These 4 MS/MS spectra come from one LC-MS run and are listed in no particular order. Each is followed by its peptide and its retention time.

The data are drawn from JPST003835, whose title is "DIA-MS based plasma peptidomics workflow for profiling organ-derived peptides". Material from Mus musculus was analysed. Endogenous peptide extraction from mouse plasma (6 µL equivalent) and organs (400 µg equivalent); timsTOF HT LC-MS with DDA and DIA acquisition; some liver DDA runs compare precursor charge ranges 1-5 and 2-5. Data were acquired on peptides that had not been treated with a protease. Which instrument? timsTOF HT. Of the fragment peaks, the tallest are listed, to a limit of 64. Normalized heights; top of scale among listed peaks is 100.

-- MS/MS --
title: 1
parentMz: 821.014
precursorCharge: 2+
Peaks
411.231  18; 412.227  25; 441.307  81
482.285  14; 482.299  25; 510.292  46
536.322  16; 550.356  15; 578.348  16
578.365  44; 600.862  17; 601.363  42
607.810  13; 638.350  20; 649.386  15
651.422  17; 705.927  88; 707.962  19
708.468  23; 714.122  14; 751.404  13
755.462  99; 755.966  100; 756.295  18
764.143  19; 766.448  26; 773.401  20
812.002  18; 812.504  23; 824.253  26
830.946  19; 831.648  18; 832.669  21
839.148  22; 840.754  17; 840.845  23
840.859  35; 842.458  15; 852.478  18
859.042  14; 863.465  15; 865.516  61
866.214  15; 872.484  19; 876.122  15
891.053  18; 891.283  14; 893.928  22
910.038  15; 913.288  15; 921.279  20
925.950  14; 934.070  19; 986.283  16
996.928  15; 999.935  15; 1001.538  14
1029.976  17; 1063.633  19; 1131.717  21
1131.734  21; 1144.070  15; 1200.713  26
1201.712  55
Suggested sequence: PELAVQKVVVHPLVL
Confidence: 0.99
Labelled peaks: {"y4+": 441.307, "a5+": 482.299, "b5+": 510.292, "y5+": 578.365, "b11++": 600.862, "b6+": 638.350, "b12++": 649.386, "y12++": 651.422, "b13++": 705.927, "y13++": 707.962, "y13++ M+1": 708.468, "b14++": 755.462, "b14++ M+1": 755.966, "b7+": 766.448, "parent-H2O++": 812.002, "parent-NH3++": 812.504, "b8+": 865.516, "y10+": 1131.717, "b11+": 1200.713}
Retention time: 40.2 min

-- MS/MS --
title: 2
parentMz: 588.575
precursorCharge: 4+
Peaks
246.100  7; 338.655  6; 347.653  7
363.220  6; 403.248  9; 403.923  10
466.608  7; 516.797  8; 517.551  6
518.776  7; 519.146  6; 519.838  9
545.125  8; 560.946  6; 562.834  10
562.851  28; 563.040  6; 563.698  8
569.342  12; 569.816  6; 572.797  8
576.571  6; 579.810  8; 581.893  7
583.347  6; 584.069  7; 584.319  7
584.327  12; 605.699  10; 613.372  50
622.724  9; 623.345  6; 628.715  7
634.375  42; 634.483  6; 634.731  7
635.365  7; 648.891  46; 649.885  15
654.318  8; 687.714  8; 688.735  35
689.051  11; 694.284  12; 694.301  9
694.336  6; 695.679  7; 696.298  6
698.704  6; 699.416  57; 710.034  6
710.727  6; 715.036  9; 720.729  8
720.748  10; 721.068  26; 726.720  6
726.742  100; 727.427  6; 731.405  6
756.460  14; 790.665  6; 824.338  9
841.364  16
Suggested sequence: (ac)-MNYSRFLTATSLARKPSPIR
Confidence: 0.99
Labelled peaks: {"b5++": 347.653, "y13+++": 466.608, "y18++++": 516.797, "y10++": 562.851, "y5+": 569.342, "parent-H2O++++": 584.069, "parent-NH3++++": 584.319, "y11++": 613.372, "y17+++": 634.375, "y12++": 648.891, "y18+++": 688.735, "b5+": 694.301, "y13++": 699.416, "y19+++": 726.742, "b6-NH3+": 824.338, "b6+": 841.364}
Retention time: 35.3 min

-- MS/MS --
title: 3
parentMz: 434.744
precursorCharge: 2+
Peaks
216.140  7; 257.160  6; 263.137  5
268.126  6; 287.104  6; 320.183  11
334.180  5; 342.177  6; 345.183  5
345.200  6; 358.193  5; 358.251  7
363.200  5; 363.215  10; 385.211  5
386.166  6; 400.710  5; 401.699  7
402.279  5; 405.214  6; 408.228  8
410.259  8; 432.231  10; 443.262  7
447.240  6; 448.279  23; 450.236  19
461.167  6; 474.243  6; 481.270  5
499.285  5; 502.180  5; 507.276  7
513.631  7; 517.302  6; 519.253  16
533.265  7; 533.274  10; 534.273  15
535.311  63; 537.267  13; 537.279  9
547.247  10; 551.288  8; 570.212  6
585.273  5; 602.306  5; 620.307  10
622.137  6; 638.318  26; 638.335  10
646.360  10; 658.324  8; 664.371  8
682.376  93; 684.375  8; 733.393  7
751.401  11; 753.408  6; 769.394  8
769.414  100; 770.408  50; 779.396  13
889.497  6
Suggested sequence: VSFSKSTI
Confidence: 0.99
Labelled peaks: {"y3+": 320.183, "b3+": 334.180, "y7++": 385.211, "y4+": 448.279, "int SFSK": 450.236, "y5-H2O+": 517.302, "y5+": 535.311, "y6-H2O+": 664.371, "y6+": 682.376, "y7-H2O+": 751.401, "y7+": 769.414}
Retention time: 16.9 min

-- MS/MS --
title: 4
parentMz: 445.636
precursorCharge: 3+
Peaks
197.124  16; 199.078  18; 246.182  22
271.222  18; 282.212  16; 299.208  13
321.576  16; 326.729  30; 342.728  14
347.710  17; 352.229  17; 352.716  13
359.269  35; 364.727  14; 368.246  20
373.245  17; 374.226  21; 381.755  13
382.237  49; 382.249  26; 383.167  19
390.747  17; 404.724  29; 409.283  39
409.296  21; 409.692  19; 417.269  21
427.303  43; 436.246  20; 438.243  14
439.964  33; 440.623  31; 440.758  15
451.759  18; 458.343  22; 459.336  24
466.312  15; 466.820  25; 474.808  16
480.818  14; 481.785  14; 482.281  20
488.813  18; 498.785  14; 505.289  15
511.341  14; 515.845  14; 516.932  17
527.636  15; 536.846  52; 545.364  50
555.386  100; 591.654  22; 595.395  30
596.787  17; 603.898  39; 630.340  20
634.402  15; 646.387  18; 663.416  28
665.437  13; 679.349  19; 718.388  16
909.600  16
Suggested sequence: KGKLPKQPVIVK
Confidence: 0.99
Labelled peaks: {"y2+": 246.182, "int GKL": 299.208, "b6++": 326.729, "y3+": 359.269, "b7-H2O++": 381.755, "b7-NH3++": 382.249, "int PVIV": 409.283, "b4-H2O+": 409.296, "b4+": 427.303, "parent-NH3+++": 439.964, "b9++": 488.813, "y9++": 511.341, "b10-NH3++": 536.846, "b10++": 545.364, "y5+": 555.386, "y11-NH3++": 595.395, "y11++": 603.898, "int PKQPVI": 663.416}
Retention time: 9.2 min